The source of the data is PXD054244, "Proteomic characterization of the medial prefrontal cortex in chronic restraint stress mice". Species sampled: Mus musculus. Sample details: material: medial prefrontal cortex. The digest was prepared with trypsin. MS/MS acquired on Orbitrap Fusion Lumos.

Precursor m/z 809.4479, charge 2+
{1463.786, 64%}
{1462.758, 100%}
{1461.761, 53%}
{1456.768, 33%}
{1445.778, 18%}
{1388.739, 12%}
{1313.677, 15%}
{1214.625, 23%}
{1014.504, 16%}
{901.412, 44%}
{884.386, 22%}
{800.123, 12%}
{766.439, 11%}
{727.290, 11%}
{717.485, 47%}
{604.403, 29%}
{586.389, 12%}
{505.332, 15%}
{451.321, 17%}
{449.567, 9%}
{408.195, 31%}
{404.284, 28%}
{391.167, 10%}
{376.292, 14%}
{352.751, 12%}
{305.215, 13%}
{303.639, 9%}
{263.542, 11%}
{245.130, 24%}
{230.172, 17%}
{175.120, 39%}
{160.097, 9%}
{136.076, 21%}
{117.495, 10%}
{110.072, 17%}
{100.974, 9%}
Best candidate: [+304.2071]-VTVIPFYMGMR 0.99
Formula: C69[13C]7H121N15[15N]2O17S2
Calculated monoisotopic mass: 1616.8743 Da
Intensity explained: 42%
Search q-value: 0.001
Protein match: Polymerase delta-interacting protein 2 (Poldip2, Q91VA6)
Protein positions: 243-253
Protein's organism: Mus musculus
Observed mass: 1616.881 Da
Labelled peaks: 717.485 b4, 901.412 y7, 175.120 y1, 408.195 internal-PFY, 604.403 b3, 404.284 b1, 1214.625 y10, 884.386 y7-NH3, 136.076 Y immonium, 1014.504 y8, 505.332 b2, 376.292 a1, 305.215 cleaved tag, 586.389 b3-H2O